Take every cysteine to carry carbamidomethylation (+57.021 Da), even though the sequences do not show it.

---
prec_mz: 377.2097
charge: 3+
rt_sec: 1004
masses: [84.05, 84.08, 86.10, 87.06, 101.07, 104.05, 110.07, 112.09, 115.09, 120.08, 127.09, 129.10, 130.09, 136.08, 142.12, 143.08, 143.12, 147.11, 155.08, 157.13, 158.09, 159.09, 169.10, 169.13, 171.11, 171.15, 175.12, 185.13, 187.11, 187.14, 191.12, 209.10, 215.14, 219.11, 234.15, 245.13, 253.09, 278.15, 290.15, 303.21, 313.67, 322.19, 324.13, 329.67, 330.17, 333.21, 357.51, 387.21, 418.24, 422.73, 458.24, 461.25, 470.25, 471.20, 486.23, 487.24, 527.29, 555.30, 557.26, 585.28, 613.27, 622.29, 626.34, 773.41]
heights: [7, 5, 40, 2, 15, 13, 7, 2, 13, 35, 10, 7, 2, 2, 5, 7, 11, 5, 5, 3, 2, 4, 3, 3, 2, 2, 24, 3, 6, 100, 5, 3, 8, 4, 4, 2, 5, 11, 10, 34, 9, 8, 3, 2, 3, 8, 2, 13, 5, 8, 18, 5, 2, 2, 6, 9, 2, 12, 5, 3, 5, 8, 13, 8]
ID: TIAAFAHDKR (confident)
Formula: C50H80N16O14
Theoretical neutral mass: 1128.6040 Da
Precursor mass error: +2.9 ppm
Share of listed intensity explained: 70%
Protein match: Transcriptional regulator, LuxR family (Pden_0786, A1B054)
Taxon: Paracoccus denitrificans
Peak assignments:
  84.08 immonium K-17
  86.10 immonium L/I
  110.07 immonium H
  112.09 immonium R-17
  115.09 internal-AA-28
  120.08 immonium F
  143.08 internal-AA
  157.13 internal-IA-28
  158.09 y1-17
  175.12 y1
  185.13 internal-IA
  187.14 a2
  191.12 internal-AF-28
  209.10 internal-AH
  215.14 b2
  219.11 internal-AF
  253.09 internal-HD
  278.15 y4^2+
  290.15 internal-AAF
  303.21 y2
  313.67 y5^2+
  324.13 internal-AHD
  387.21 y6^2+
  418.24 y3
  422.73 y7^2+
  458.24 y8^2+
  471.20 internal-FAHD
  555.30 y4
  626.34 y5
  773.41 y6

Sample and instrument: Species of origin: Paracoccus denitrificans PD1222. Recorded for this sample: strain: PD1222; material: cells; time: mid-exponential phase; extract: SDS lysate, tryptic peptides (SP3). The digest was prepared with trypsin. What were the spectra measured on? Q Exactive.